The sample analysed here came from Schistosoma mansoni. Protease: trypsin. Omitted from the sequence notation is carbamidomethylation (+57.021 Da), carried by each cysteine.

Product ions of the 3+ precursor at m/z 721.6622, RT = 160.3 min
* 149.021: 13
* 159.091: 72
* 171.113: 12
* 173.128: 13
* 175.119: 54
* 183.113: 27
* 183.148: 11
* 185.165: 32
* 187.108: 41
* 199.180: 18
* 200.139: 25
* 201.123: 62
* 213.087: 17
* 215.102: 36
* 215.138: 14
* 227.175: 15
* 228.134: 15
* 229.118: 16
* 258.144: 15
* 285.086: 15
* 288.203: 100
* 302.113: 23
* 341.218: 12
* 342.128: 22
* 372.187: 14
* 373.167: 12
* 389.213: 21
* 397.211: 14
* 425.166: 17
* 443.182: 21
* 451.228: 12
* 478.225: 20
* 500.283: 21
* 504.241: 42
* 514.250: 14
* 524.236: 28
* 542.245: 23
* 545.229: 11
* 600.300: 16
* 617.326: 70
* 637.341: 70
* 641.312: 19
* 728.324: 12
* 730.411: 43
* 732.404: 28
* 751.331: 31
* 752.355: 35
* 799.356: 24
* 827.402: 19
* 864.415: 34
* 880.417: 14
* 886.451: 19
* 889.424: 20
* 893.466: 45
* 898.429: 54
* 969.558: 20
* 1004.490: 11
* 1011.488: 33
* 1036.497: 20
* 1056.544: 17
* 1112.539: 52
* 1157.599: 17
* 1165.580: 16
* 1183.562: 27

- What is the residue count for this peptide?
  Residues: 17.

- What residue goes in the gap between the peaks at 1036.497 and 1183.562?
  The two peaks differ by 147.065; this matches phenylalanine (F), residue mass 147.068.

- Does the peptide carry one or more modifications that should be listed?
  None to report.

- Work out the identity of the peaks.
  288.203 [y2], 159.091 [W immonium], 637.341 [y5], 201.123 [a2], 175.119 [y1], 1183.562 [y9], 500.283 [y4], 1036.497 [y8], 889.424 [y7], 229.118 [b2]

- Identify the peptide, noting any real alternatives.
  EVWDMYGVFFHDHPDLR (99%)
Apparently also in the isolation window: VPDETVWAVGSQYILDNQK/3 at m/z 721.37, with 389.213 [y3], 504.241 [y4], 542.245 [b5], 617.326 [y5], 641.312 [b6], 730.411 [y6], 893.466 [y7], 898.429 [b8], 1165.580 [y10]